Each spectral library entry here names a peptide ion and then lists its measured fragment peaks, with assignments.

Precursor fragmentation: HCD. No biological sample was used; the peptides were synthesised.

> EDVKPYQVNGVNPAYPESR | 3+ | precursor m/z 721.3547
819.399 (100) = y7, 488.247 (68) = y4, 933.442 (66) = y8, 651.310 (40) = y5
410.204 (26) = y7^2, 129.102 (25), 262.151 (18) = y2, 944.407 (17)
593.784 (16) = y11-NH3^2, 1130.550 (16) = b10, 565.778 (15) = b10^2, 389.180 (14) = internal PYQ
860.414 (12) = b7, 169.097 (12) = internal PA, 450.198 (11), 556.772 (11) = b10-H2O^2
959.484 (10) = b8, 1089.523 (10) = y10, 245.077 (9) = b2, 714.351 (8) = b6-H2O
271.140 (8) = internal VNG, 471.220 (8) = y4-NH3, 842.408 (8) = b7-H2O, 1186.559 (8) = y11-NH3
212.103 (8) = internal NP, 136.076 (7) = imm. Y, 143.118 (7), 1131.538 (7)
175.118 (7) = y1, 1203.579 (6) = y11, 283.141 (6) = internal NPA, 616.351 (6)
226.118 (6), 916.421 (6) = y8-NH3, 843.400 (6), 1229.618 (6) = b11
141.102 (6) = internal PA-CO, 713.359 (6), 298.139 (6), 941.478 (6) = b8-H2O
325.187 (5), 172.071 (5) = internal NG, 244.626 (5) = y4^2, 1100.592 (5)
227.102 (5) = internal PE, 592.807 (5), 467.225 (5) = y8^2, 715.367 (5)
731.379 (5), 517.275 (5) = internal KPYQ, 1073.536 (5) = b9, 332.161 (5) = internal PAY
602.295 (5) = y11^2, 214.119 (5) = internal VN, 712.354 (5), 888.426 (5)
171.113 (5), 659.329 (5), 592.312 (5), 659.351 (4)
787.408 (4), 732.351 (4) = b6, 1344.641 (4), 703.004 (4)
Certainty: very high

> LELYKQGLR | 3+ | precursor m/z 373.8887
473.283 (100) = y4, 215.139 (89) = a2, 601.378 (89) = y5, 129.102 (72)
136.076 (66) = imm. Y, 468.298 (58), 764.441 (53) = y6, 345.224 (50) = y3
175.119 (35) = y1, 243.134 (34) = b2, 159.113 (31), 456.256 (26) = y4-NH3
249.160 (26) = internal LY-CO, 301.192 (25) = y5^2, 382.724 (23) = y6^2, 292.165 (18) = internal YK
494.782 (14) = y8-H2O^2, 197.128 (14), 292.679 (12) = y5-NH3^2, 455.271 (10) = y4-H2O
439.272 (9), 584.351 (8) = y5-NH3, 158.092 (7) = y1-NH3, 411.756 (6)
747.414 (6) = y6-NH3, 486.269 (6), 677.419 (5), 225.123 (5) = b2-H2O
439.767 (5), 503.787 (5) = y8^2, 761.479 (5), 517.833 (5)
288.203 (5) = y2, 459.785 (4), 650.364 (4), 420.224 (4) = internal YKQ
293.176 (4), 566.341 (4), 247.144 (4), 533.310 (3) = internal LYKQ
567.332 (3), 275.138 (3), 271.176 (3) = y2-NH3, 114.091 (3)
438.246 (3), 170.118 (3), 299.172 (3) = internal QGL, 187.107 (3)
283.674 (3), 277.155 (3) = internal LY, 242.150 (3), 644.342 (3)
228.140 (3), 733.481 (3), 310.187 (3), 284.167 (2)
511.336 (2), 328.197 (2) = y3-NH3, 112.087 (2) = imm. R-NH3, 430.754 (2) = y7-NH3^2
115.087 (2), 222.124 (2), 152.107 (2), 347.727 (2)
Certainty: very high